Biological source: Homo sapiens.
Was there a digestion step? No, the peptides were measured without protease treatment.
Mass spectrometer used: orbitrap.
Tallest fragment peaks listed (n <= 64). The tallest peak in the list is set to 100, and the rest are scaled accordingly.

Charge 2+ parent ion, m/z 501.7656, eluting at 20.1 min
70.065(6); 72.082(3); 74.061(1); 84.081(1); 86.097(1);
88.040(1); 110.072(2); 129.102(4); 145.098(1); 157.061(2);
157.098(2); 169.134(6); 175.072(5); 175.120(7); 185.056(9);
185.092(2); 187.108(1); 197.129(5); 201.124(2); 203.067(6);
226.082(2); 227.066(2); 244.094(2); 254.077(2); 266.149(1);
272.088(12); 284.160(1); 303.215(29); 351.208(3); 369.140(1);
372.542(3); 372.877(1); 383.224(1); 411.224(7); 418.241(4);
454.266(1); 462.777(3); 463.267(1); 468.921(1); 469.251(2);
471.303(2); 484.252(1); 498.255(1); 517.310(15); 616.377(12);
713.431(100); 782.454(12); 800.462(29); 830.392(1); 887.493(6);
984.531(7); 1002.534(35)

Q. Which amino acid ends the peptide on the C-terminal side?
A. Arginine, R.

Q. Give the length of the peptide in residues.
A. Peptide length = 9 residues.

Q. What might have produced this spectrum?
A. DSSPVVDKR
P(correct): 0.99

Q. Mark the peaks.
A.
ion	m/z
Imm-P	70.065
Imm-V	72.082
Imm-K-NH3	84.081
a1	88.040
SP-CO internal	157.098
PV-CO internal	169.134
a2	175.072
y1	175.120
b2-H2O	185.056
SP internal	185.092
PV internal	197.129
b2	203.067
SPV-H2O internal	266.149
b3-H2O	272.088
SPV internal	284.160
y2	303.215
b4-H2O	369.140
PVVD internal	411.224
y3	418.241
y4	517.310
y5	616.377
y6	713.431
y7-H2O	782.454
y7	800.462
y8	887.493

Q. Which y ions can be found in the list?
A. y1, y2, y3, y4, y5, y6, y7 and y8.

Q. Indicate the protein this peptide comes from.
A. Kinectin (KTN1, Q86UP2), residues 241 to 249.

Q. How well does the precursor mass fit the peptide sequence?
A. m/z (calc) = 501.7644; error = +2.5 ppm.